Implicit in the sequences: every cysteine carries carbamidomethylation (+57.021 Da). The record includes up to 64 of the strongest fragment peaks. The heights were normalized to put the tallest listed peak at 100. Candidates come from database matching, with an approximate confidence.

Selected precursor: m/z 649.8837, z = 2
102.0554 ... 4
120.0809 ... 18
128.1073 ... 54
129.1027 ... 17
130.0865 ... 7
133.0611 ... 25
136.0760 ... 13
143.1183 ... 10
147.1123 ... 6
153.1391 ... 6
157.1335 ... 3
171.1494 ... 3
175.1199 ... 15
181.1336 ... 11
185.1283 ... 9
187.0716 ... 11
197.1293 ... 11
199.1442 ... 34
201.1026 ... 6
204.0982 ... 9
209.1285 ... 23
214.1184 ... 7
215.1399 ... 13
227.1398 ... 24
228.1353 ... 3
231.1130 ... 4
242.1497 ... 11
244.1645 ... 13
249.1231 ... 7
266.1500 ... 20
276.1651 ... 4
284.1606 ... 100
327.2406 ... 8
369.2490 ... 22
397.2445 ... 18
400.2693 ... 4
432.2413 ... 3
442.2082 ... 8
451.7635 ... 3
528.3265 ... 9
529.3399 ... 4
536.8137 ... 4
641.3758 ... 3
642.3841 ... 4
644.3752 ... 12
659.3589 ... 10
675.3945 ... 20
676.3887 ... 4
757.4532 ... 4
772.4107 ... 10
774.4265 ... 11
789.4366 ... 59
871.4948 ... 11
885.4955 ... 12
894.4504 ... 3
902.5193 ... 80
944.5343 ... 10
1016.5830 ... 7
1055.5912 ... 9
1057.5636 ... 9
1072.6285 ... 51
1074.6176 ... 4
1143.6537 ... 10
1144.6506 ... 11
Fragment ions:
- y1, 147.1123
- y2, 244.1645
- y3, 400.2693
- y4, 528.3265
- y5, 675.3945
- y6, 789.4366
- y7, 902.5193
- y7++, 451.7635
- y9, 1072.6285
- y9++, 536.8137
- y10, 1143.6537
- b2, 227.1398
- b3, 284.1606
- b4, 397.2445
- b9, 1055.5912
- y1-H2O, 129.1027
- y1-NH3, 130.0865
- y6-NH3, 772.4107
- y7-NH3, 885.4955
- b2-H2O, 209.1285
- b3-H2O, 266.1500
- a1, 128.1073
- a2, 199.1442
- a4, 369.2490
- precursor-NH3++, 641.3758
- internal IN, 228.1353
- internal AGI, 242.1497
- immonium F, 120.0809
- y10 isotope, 1144.6506
What it could be:
* [+42.0106]-LAGIINFQRPK (probable)
Chemical formula: C60H99N17O15
Explained intensity: 70%
Backbone bonds with an ion: 10 of 10
Species: Homo sapiens
Measured neutral mass: 1297.753 Da

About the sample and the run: Taxonomy: Homo sapiens. The study screens for proteins that interact with the proteasome in human HCT116 cells. Cells with an endogenous PSMD6-EGFP-3xFLAG knock-in and untagged wild-type cells were formaldehyde cross-linked, and proteasome complexes were affinity-purified with anti-FLAG beads for LC-MS/MS, with wild type as the background control. Experimental condition: strain: HCT116; material: cells; genotype: PSMD6-EGFP-3xFLAG knock-in (homozygous); treatment: formaldehyde cross-linking 0.2%; extract: anti-FLAG pull-down, FLAG peptide elution. Digestion enzyme: trypsin. Setup: Q Exactive, HCD.